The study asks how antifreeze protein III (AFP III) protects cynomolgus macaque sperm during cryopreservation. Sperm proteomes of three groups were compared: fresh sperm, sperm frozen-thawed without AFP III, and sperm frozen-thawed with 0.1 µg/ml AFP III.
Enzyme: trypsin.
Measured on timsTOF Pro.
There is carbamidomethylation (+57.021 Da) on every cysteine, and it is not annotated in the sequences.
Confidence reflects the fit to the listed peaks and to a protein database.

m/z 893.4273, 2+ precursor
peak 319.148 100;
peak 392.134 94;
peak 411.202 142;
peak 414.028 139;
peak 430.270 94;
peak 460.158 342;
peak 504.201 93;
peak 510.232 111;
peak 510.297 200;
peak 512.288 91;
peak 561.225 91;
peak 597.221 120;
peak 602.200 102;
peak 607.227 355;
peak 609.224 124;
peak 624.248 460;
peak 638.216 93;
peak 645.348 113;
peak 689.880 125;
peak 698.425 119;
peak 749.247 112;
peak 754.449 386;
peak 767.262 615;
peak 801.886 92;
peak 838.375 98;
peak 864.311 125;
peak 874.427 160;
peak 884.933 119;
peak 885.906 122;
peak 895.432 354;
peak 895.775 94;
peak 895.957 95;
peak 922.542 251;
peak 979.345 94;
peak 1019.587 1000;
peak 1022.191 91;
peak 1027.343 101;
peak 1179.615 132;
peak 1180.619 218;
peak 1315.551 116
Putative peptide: SQEDFCPPAPNLALAR (0.90)
PTMs: only the fixed ones
Elemental formula: C77H120N22O25S
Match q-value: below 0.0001
Order not shown by the fragments: S1-D4, P8-A9, P10-L12, A13-R16
Fragment ions:
peak 319.148 100 [unknown];
peak 392.134 94 [unknown];
peak 411.202 142 [unknown];
peak 414.028 139 [unknown];
peak 430.270 94 [y4];
peak 460.158 342 [b4];
peak 504.201 93 [unknown];
peak 510.232 111 [unknown];
peak 510.297 200 [y10++];
peak 512.288 91 [unknown];
peak 561.225 91 [unknown];
peak 597.221 120 [unknown];
peak 602.200 102 [unknown];
peak 607.227 355 [b5];
peak 609.224 124 [unknown];
peak 624.248 460 [unknown];
peak 638.216 93 [unknown];
peak 645.348 113 [unknown];
peak 689.880 125 [unknown];
peak 698.425 119 [unknown];
peak 749.247 112 [b6-H2O];
peak 754.449 386 [y7];
peak 767.262 615 [b6];
peak 801.886 92 [unknown];
peak 838.375 98 [unknown];
peak 864.311 125 [b7];
peak 874.427 160 [unknown];
peak 884.933 119 [unknown];
peak 885.906 122 [unknown];
peak 895.432 354 [unknown];
peak 895.775 94 [unknown];
peak 895.957 95 [unknown];
peak 922.542 251 [y9];
peak 979.345 94 [unknown];
peak 1019.587 1000 [y10];
peak 1022.191 91 [unknown];
peak 1027.343 101 [unknown];
peak 1179.615 132 [y11];
peak 1180.619 218 [unknown];
peak 1315.551 116 [unknown]